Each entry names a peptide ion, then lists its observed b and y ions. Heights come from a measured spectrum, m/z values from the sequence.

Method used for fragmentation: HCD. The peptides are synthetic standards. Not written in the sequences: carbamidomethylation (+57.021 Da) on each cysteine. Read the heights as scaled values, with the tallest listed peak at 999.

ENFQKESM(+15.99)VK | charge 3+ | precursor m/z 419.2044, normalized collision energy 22
[147.113, 100] y1
[240.628, 30] y4++
[244.093, 50] b2
[246.181, 70] y2
[369.197, 869] y6++
[393.217, 130] y3
[433.226, 340] y7++
[480.249, 509] y4
[506.760, 999] y8++
[563.782, 250] y9++
[609.291, 310] y5
[737.386, 70] y6

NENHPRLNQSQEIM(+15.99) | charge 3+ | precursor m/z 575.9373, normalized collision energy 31
[166.053, 779] y1
[244.093, 40] b2
[279.137, 130] y2
[358.136, 20] b3
[488.241, 10] b8++
[495.195, 80] b4
[552.271, 50] b9++
[567.782, 10] y9++
[595.787, 80] b10++
[659.816, 270] b11++
[724.337, 999] b12++
[780.879, 160] b13++
[975.476, 10] b8
[1103.534, 10] b9
[1447.667, 30] b12

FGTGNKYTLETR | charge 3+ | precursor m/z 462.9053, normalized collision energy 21
[205.097, 208] b2
[259.650, 55] y4++
[276.167, 125] y2
[306.145, 42] b3
[310.174, 28] y5++
[384.687, 14] b7++
[391.706, 14] y6++
[405.209, 250] y3
[435.211, 42] b8++
[455.753, 14] y7++
[512.775, 42] y8++
[518.293, 264] y4
[541.285, 250] y9++
[591.809, 749] y10++
[605.304, 28] b6
[619.341, 208] y5
[620.320, 999] y11++
[768.367, 28] b7
[782.404, 55] y6
[869.415, 42] b8

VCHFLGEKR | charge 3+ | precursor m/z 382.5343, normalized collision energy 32
[152.111, 20] y2++
[175.119, 599] y1
[245.143, 40] y4++
[260.106, 30] b2
[301.685, 40] y5++
[303.214, 699] y2
[375.219, 40] y6++
[397.165, 220] b3
[432.257, 80] y3
[443.748, 400] y7++
[489.278, 759] y4
[523.764, 190] y8++
[544.234, 30] b4
[602.362, 729] y5
[749.430, 999] y6
[886.489, 20] y7

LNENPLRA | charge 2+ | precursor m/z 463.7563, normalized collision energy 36
[228.134, 270] b2
[228.650, 60] y4++
[246.156, 140] y2
[357.177, 50] b3
[359.240, 70] y3
[456.293, 999] y4
[570.336, 539] y5
[681.357, 90] b6
[699.378, 689] y6
[813.421, 599] y7

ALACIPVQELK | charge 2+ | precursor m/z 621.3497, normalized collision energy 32
[147.113, 30] y1
[185.128, 340] b2
[256.166, 100] b3
[260.197, 40] y2
[357.213, 20] y6++
[389.239, 30] y3
[416.196, 100] b4
[517.298, 80] y4
[529.280, 10] b5
[616.366, 30] y5
[713.419, 999] y6
[826.503, 190] y7
[986.534, 140] y8
[1057.571, 210] y9

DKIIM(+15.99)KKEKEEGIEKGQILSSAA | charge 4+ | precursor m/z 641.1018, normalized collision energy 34
[161.092, 999] y2
[244.129, 519] b2
[248.124, 160] y3
[335.156, 70] y4
[357.213, 420] b3
[437.265, 20] b7++
[448.240, 20] y5
[470.297, 140] b4
[501.786, 50] b8++
[520.289, 60] b13+++
[520.614, 50] y15+++
[563.303, 60] b14+++
[563.628, 50] y16+++
[565.834, 100] b9++
[606.001, 20] b15+++
[606.327, 50] y17+++
[617.333, 50] b5
[625.008, 50] b16+++
[630.355, 100] b10++
[649.025, 40] y18+++
[667.694, 230] b17+++
[689.383, 20] y7
[694.876, 100] b11++
[705.389, 400] b18+++
[716.370, 30] y14++
[723.387, 140] b12++
[743.084, 120] b19+++
[745.428, 70] b6
[746.404, 30] y8
[772.094, 40] b20+++
[779.929, 160] b13++
[801.105, 40] b21+++
[844.450, 220] b14++
[844.939, 180] y16++
[908.498, 60] b15++
[908.986, 40] y17++
[937.009, 50] b16++
[1001.038, 90] b17++
[1002.565, 60] b8
[1057.580, 50] b18++

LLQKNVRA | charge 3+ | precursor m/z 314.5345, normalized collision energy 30
[227.175, 40] b2
[246.156, 180] y2
[294.185, 90] y5++
[345.224, 290] y3
[358.214, 70] y6++
[414.756, 100] y7++
[459.267, 819] y4
[587.362, 999] y5
[715.421, 210] y6

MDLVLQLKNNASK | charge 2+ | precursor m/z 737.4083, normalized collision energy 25
[147.113, 120] y1
[234.145, 260] y2
[247.075, 190] b2
[305.182, 70] y3
[360.159, 879] b3
[419.225, 70] y4
[451.756, 20] y8++
[459.227, 490] b4
[508.298, 310] y9++
[533.268, 280] y5
[557.833, 310] y10++
[572.311, 220] b5
[585.321, 40] b10++
[614.375, 909] y11++
[620.840, 50] b11++
[661.363, 430] y6
[671.888, 150] y12++
[700.370, 240] b6
[774.447, 529] y7
[813.454, 200] b7
[902.505, 649] y8
[941.549, 40] b8
[1015.589, 999] y9
[1055.592, 50] b9
[1114.658, 160] y10
[1169.635, 50] b10
[1227.742, 40] y11
[1240.672, 130] b11
[1327.704, 100] b12

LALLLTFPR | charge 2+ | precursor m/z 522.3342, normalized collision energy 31
[175.119, 30] y1
[185.128, 450] b2
[272.172, 80] y2
[298.213, 559] b3
[317.190, 20] y5++
[373.732, 10] y6++
[411.297, 160] b4
[419.240, 160] y3
[430.274, 20] y7++
[520.288, 649] y4
[524.381, 20] b5
[633.372, 999] y5
[746.456, 569] y6
[859.540, 360] y7
[930.577, 130] y8

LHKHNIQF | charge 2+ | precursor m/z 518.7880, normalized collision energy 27
[251.150, 599] b2
[294.145, 330] y2
[372.219, 160] b6++
[436.248, 999] b7++
[462.246, 569] y7++
[630.347, 230] b5
[743.431, 559] b6
[786.426, 579] y6

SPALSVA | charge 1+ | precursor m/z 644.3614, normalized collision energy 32
[185.092, 220] b2
[256.129, 999] b3
[369.213, 370] b4
[456.245, 240] b5

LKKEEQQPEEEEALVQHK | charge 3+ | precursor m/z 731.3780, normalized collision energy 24
[147.113, 220] y1
[242.186, 340] b2
[284.172, 240] y2
[412.230, 190] y3
[442.745, 240] b7++
[511.299, 290] y4
[555.793, 350] b9++
[620.314, 240] b10++
[624.383, 360] y5
[628.366, 140] b5
[654.825, 789] y11++
[684.836, 240] b11++
[695.420, 310] y6
[718.854, 130] y12++
[749.357, 460] b12++
[756.425, 140] b6
[784.876, 320] b13++
[824.462, 330] y7
[841.418, 370] b14++
[847.405, 190] y14++
[884.484, 500] b7
[890.952, 350] b15++
[911.926, 280] y15++
[953.505, 270] y8
[954.981, 350] b16++
[975.974, 999] y16++
[1082.548, 240] y9
[1308.643, 310] y11